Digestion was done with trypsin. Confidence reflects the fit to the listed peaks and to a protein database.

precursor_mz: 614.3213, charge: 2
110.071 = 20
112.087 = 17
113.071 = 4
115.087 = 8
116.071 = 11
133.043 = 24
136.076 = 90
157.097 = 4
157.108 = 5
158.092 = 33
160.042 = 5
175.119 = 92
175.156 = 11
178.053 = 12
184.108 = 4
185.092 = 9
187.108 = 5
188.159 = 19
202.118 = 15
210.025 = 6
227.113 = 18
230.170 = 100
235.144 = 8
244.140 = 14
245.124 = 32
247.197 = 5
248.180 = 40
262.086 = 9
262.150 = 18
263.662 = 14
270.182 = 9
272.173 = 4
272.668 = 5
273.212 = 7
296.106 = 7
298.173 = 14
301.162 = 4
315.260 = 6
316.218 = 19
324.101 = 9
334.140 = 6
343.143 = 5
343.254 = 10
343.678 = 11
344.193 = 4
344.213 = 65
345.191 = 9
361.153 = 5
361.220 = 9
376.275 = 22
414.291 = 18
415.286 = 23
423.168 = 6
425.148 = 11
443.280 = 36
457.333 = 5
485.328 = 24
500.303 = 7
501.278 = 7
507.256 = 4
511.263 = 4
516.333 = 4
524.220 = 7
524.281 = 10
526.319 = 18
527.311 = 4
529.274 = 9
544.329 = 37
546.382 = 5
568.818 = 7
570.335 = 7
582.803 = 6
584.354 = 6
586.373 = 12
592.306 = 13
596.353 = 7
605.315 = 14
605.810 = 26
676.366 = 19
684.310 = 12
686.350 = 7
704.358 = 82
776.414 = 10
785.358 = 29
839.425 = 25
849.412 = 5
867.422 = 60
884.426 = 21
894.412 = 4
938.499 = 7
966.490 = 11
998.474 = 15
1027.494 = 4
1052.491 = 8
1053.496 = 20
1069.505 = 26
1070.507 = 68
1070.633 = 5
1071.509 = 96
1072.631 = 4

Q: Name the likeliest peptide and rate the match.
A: [+229.1629]-NVTC[+57.0215]YVSR
Conf.: 0.99
Not ruled out: -

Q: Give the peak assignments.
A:
imm R-NH3	112.087
imm C(cam)	133.043
imm Y	136.076
y1-H2O	157.108
y1-NH3	158.092
y1	175.119
int VS	187.108
tag ion	230.170
y2-H2O	244.140
y2-NH3	245.124
int TC[+57.0215]	262.086
y2	262.150
int C[+57.0215]Y-CO	296.106
a1	316.218
int C[+57.0215]Y	324.101
int VTC[+57.0215]-H2O	343.143
y3-NH3	344.193
b1	344.213
int VTC[+57.0215]	361.153
y3	361.220
a2	415.286
int C[+57.0215]YV	423.168
int TC[+57.0215]Y	425.148
b2	443.280
y4-NH3	507.256
a3	516.333
int VTC[+57.0215]Y	524.220
y4	524.281
b3-H2O	526.319
b3	544.329
p-H2O^2+	605.315
p-NH3^2+	605.810
a4	676.366
y5	684.310
b4-H2O	686.350
b4	704.358
y6	785.358
a5	839.425
b5-H2O	849.412
b5	867.422
y7	884.426
a6	938.499
b6	966.490

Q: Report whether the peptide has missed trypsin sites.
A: None were missed.

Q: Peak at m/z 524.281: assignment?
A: Identity of m/z 524.281: y4 - the last 4 residues (YVSR), charge 1+.

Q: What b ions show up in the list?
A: b1, b2, b3, b4, b5 and b6.

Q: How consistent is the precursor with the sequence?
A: Computed m/z 614.3213, giving 0.0 ppm error.